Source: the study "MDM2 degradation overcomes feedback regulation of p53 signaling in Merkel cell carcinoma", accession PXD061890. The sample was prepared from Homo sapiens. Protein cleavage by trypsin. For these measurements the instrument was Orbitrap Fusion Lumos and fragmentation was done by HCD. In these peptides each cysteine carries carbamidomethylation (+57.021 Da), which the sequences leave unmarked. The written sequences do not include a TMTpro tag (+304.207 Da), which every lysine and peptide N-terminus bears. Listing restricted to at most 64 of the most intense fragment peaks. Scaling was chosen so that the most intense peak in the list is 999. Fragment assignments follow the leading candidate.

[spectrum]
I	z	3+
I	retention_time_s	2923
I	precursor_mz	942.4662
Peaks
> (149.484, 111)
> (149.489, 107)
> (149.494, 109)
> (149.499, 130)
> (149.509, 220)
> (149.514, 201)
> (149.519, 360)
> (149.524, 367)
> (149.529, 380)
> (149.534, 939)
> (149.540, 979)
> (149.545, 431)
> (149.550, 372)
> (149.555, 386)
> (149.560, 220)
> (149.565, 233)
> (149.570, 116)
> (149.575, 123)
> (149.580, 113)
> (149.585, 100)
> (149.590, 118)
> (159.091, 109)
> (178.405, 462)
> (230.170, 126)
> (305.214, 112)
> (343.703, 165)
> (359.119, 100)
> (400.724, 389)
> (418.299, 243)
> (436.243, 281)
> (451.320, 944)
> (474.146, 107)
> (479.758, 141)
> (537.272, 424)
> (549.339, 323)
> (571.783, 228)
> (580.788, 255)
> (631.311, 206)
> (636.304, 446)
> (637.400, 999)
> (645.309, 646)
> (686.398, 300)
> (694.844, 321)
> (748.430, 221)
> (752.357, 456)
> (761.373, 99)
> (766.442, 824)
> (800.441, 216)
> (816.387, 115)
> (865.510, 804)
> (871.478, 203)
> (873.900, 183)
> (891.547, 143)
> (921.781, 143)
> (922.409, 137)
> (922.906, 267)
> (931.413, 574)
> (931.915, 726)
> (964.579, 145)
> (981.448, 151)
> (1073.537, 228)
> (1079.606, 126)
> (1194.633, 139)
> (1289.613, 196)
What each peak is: 451.320 is y1; 637.400 is y2; 766.442 is y3; 865.510 is y4; 964.579 is y5; 1079.606 is y6; 1194.633 is y7; 418.299 is b1; 549.339 is b2; 686.398 is b3; 343.703 is b3++; 800.441 is b4; 400.724 is b4++; 871.478 is b5; 436.243 is b5++; 479.758 is b6++; 1073.537 is b7; 537.272 is b7++; 580.788 is b8++; 1289.613 is b9; 645.309 is b9++; 694.844 is b10++; 752.357 is b11++; 816.387 is b12++; 873.900 is b13++; 931.413 is b14++; 748.430 is y3-H2O; 571.783 is b8-H2O++; 636.304 is b9-H2O++; 922.409 is b14-H2O++; 922.906 is b14-NH3++; 359.119 is internal-DQD; 474.146 is internal-DQDD; 159.091 is imm. W; 305.214 is intact tag; 931.915 is b14++ 13C
Shortlist:
1. LMHNASDSEVDQDDVVEWK	high
Modifications: only the fixed ones
Molecular formula: C109[13C]14H191N27[15N]4O42S
Calculated monoisotopic mass: 2824.3835 Da
Error: -2.4 ppm
Share of listed intensity explained: 62%
Bonds covered: 18 of 18
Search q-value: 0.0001
Protein: Activity-dependent neuroprotector homeobox protein (ADNP, Q9H2P0)
Stretches of unproven order: none